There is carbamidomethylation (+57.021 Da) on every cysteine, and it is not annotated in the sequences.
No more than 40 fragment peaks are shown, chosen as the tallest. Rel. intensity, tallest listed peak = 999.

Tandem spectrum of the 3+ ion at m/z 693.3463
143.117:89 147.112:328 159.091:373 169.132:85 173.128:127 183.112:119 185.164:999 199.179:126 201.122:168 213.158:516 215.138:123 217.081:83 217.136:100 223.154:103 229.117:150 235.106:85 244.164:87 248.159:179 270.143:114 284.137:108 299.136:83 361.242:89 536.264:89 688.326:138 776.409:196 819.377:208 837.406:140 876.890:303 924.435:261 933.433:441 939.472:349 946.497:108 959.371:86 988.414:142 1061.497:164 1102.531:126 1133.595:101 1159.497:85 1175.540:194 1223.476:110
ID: IVIDFDSINHSGMLNSSTK (99%)
Modifications: none; Molecular formula: C89H144N24O31S; Monoisotopic mass: 2077.0150 Da; Mass error: +1.0 ppm; Explained intensity: 61%; Bond coverage: 11 of 18; Organism: Sparus aurata; Precursor neutral mass: 2077.017 Da
Explained peaks: y1 147.112, y2 248.159, y5 536.264, y8 837.406, y9 924.435, y10 1061.497, y11 1175.540, y13 2+ 688.326, y15 2+ 819.377, y16 2+ 876.890, y17 2+ 933.433, b2 213.158, a2 185.164, internal SI-CO 173.128, internal SI-H2O 183.112, internal SI 201.122, internal ID 229.117

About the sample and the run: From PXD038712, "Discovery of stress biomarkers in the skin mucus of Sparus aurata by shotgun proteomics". Organism of origin: Sparus aurata. Sample conditions: material: skin mucus; treatment: hypoxia. Enzyme: trypsin. MS used: Q Exactive.